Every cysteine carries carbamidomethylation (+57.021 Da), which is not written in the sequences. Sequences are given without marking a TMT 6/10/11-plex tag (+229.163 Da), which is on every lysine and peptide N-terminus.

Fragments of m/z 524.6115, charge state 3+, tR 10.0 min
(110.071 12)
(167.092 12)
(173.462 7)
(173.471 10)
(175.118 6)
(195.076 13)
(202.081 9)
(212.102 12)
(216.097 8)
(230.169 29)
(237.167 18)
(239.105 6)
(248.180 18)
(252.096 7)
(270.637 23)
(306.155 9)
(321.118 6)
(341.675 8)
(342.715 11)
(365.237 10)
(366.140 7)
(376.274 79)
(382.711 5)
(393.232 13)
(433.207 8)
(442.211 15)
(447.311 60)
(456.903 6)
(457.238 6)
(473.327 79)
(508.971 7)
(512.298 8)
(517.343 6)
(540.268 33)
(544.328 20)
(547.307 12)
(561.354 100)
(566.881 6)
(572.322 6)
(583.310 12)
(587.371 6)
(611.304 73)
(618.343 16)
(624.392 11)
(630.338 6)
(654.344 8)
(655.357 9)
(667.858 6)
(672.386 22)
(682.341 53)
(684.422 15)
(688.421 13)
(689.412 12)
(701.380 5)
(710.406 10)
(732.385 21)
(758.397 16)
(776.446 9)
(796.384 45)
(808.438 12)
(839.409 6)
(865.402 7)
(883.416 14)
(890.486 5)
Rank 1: YM[Oxidation]AANSQNAK
Probability: 0.99
Also possible: nothing close
Monoisotopic mass: 1570.8179 Da
Mass error: -3.3 ppm
Share of listed intensity explained: 60%
Cleavages seen: 9 of 9
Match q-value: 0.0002
Neutral mass: 1570.813 Da
Order not shown by the fragments: none
Annotation: 561.354 y3; 376.274 y1; 611.304 b3; 447.311 y2; 682.341 b4; 796.384 b5; 540.268 b2; 230.169 cleaved tag; 672.386 y4-NH3; 732.385 b5-CH4SO; 544.328 y3-NH3; 618.343 b4-CH4SO; 883.416 b6; 393.232 b1; 583.310 a3; 547.307 b3-CH4SO; 689.412 y4; 365.237 a1; 776.446 y5; 202.081 internal NS; 216.097 internal SQ; 654.344 a4; 865.402 b6-H2O; 890.486 y6

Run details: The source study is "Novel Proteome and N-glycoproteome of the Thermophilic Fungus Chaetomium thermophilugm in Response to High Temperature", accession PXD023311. Source organism: Thermochaetoides thermophila. Recorded for this sample: strain: CGMCC 3.17990; material: mycelium; medium: CCM medium; time: 3 days growth; temperature: 30, 50 and 55 °C mixed in one TMT set; fraction: 10. The proteins had been digested by trypsin. Fragmentation by HCD; spectra measured on Q Exactive Plus.